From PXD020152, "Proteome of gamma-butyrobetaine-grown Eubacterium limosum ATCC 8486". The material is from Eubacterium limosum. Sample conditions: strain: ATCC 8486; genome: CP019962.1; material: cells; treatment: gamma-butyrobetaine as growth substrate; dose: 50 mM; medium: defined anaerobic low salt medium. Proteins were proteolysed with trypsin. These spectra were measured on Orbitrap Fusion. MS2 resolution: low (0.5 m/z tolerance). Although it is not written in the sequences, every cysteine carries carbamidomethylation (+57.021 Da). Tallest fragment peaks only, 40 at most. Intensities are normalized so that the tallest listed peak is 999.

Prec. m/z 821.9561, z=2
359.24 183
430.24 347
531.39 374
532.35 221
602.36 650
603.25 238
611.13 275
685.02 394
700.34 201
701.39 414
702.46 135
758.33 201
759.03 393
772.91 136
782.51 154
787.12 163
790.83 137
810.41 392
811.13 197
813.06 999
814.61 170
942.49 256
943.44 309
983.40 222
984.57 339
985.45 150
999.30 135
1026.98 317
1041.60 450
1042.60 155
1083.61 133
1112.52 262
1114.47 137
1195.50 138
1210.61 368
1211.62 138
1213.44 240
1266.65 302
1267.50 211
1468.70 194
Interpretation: ASAVEEIEIVATAALR
ID confidence: confident
Modified residues: none
Precursor mass error: +2.4 ppm
Share of listed intensity explained: 54%
Bond coverage: 8 of 15
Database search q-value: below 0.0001
Neutral mass: 1641.898 Da
Matched peaks:
359.24 183 y3
430.24 347 y4
531.39 374 y5
532.35 221 unknown
602.36 650 y6
603.25 238 y6 M+1
611.13 275 unknown
685.02 394 unknown
700.34 201 b7
701.39 414 y7
702.46 135 y7 M+1
758.33 201 unknown
759.03 393 unknown
772.91 136 unknown
782.51 154 unknown
787.12 163 unknown
790.83 137 unknown
810.41 392 unknown
811.13 197 unknown
813.06 999 precursor-H2O++
814.61 170 y8
942.49 256 b9
943.44 309 y9
983.40 222 unknown
984.57 339 unknown
985.45 150 unknown
999.30 135 unknown
1026.98 317 unknown
1041.60 450 b10
1042.60 155 b10 M+1
1083.61 133 unknown
1112.52 262 b11
1114.47 137 unknown
1195.50 138 unknown
1210.61 368 unknown
1211.62 138 unknown
1213.44 240 unknown
1266.65 302 b13-H2O
1267.50 211 b13-H2O M+1
1468.70 194 b15